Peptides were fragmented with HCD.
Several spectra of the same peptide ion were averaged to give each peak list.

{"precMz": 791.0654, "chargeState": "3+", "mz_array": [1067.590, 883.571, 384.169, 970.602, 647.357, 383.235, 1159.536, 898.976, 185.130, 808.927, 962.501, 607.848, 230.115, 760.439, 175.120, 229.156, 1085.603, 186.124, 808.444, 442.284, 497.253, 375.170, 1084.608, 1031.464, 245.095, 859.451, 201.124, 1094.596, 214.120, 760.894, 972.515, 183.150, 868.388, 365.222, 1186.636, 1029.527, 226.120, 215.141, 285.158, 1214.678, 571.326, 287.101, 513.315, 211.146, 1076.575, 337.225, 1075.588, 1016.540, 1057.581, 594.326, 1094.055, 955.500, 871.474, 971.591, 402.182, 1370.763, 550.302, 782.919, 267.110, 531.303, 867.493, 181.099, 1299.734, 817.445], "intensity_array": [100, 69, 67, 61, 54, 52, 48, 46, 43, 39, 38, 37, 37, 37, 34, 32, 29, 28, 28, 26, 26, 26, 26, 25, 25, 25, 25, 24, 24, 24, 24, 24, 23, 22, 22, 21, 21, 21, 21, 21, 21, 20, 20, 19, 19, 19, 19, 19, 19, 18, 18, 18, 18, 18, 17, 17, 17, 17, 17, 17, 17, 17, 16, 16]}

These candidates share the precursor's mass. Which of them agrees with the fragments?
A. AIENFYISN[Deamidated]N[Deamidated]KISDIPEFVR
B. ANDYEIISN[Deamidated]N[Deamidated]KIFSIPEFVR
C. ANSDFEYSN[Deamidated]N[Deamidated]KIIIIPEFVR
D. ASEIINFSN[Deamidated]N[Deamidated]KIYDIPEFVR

A fits best.

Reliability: 0.99
Identified fragments: y1 at 175.120, b2 at 185.130, y4 at 550.302, y5 at 647.357, y6 at 760.439, y13++ at 760.894, y14-H2O++ at 808.444, y14-NH3++ at 808.927, y14++ at 817.445, y15++ at 898.976, y8 at 962.501, y16++ at 972.515, y17++ at 1029.527, y9-H2O at 1057.581, y9 at 1075.588, y9 isotope at 1076.575, y18++ at 1094.055, y10-NH3 at 1186.636